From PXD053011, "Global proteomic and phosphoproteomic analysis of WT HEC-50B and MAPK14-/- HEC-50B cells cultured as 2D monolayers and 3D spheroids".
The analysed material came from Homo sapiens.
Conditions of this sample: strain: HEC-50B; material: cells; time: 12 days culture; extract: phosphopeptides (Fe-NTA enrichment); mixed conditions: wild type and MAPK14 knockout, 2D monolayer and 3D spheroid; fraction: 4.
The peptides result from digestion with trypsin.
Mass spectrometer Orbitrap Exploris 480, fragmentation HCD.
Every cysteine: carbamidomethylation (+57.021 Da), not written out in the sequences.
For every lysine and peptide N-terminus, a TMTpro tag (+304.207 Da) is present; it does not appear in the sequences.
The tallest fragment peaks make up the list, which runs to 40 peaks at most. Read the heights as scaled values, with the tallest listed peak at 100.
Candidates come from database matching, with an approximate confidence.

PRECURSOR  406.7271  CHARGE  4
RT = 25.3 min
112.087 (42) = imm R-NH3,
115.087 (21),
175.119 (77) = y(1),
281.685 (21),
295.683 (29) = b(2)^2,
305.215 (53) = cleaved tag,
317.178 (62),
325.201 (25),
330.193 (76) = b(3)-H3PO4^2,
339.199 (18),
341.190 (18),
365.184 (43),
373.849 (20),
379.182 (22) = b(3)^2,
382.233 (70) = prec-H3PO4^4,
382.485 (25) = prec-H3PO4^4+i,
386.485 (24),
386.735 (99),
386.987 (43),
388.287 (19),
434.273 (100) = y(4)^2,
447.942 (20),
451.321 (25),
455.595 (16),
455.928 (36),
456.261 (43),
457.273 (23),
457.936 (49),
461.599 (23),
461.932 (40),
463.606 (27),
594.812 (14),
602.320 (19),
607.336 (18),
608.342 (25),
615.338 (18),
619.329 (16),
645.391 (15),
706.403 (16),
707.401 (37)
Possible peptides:
1. ERS[Phospho]PYKR (0.85)
Modified residues: phosphorylation on S3 | Elemental formula: C56[13C]14H117N16[15N]4O21P | Theoretical neutral mass: 1622.8791 Da | Intensity explained: 36%